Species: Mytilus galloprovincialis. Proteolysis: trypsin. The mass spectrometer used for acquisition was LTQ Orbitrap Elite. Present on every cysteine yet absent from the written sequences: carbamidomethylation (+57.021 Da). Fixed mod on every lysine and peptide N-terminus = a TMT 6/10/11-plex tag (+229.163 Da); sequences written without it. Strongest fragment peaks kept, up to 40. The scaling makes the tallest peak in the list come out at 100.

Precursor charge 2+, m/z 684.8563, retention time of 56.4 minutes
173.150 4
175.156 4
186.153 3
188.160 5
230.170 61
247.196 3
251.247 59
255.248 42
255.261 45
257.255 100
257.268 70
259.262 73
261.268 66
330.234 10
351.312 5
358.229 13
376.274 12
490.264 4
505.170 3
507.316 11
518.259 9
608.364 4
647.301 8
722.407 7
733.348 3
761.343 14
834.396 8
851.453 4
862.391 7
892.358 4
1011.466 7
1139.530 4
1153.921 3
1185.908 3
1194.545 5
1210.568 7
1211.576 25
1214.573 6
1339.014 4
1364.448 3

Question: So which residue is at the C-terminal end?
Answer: K = lysine.

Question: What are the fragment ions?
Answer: 376.27 y1, 507.32 y2, 608.36 y3, 722.41 y4, 851.45 y5, 358.23 b1, 518.26 b2, 647.30 b3, 761.34 b4, 862.39 b5, 330.23 a1, 490.26 a2, 733.35 a4, 834.40 a5, 230.17 tag ion

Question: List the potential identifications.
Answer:
- QCENTMK	99%

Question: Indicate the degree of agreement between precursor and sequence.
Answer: The calculated m/z comes out at 684.8544, for an error of +2.7 ppm.

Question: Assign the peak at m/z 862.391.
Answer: The signal at m/z 862.391 corresponds to b5, namely the first 5 residues (QCENT), charge 1+.